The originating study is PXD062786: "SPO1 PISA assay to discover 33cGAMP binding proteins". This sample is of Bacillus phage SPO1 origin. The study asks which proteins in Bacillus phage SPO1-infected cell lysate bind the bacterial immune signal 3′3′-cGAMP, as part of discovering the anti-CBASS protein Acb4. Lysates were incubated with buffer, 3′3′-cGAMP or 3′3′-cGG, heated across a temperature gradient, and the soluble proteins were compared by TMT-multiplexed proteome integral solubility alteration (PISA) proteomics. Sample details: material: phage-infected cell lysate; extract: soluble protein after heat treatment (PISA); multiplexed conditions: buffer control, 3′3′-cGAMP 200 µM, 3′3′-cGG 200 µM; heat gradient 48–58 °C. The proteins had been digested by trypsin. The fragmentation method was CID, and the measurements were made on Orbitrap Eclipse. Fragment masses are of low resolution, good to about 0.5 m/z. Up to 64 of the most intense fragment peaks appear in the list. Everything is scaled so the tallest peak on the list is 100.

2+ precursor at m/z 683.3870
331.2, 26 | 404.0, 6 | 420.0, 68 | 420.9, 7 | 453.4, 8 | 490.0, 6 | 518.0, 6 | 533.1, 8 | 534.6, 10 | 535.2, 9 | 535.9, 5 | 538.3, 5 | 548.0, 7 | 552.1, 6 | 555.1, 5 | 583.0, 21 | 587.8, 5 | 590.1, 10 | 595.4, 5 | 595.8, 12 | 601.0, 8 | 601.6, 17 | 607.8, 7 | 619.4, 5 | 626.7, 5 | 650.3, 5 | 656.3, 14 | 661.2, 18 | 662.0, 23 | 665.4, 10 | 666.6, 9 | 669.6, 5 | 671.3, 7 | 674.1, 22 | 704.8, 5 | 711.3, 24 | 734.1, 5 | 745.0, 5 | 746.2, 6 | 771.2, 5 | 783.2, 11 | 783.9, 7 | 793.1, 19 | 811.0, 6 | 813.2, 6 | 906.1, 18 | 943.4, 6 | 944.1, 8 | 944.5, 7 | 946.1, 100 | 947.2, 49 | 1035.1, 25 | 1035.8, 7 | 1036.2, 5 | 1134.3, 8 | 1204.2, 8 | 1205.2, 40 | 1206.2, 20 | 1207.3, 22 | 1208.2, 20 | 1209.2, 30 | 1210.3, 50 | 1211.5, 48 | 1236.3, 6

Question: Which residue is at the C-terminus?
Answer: Arginine, R.

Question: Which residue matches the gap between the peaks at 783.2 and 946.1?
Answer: With a residue mass of 163.1, tyrosine (Y) matches the gap of 162.9.

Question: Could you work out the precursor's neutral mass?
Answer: Applying (m/z − 1.00728) × 2 yields 1364.759 Da.

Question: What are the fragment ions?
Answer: 783.2 = y7+, 946.1 = y8+ +Y, 420.0 = b1+ +(tmtpro)-D, 583.0 = b2+ +Y, 793.1 = b4+ +PL, 906.1 = b5+ +I, 1035.1 = b6+ +E, 1134.3 = b7+ +V, 662.0 = b3-H2O+, 674.1 = precursor-H2O++, 420.9 = b1+ isotope, 947.2 = y8+ isotope

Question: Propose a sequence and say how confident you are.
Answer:
1) (tmtpro)-DYPLIEVGR: good, 95%

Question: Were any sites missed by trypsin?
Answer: None present.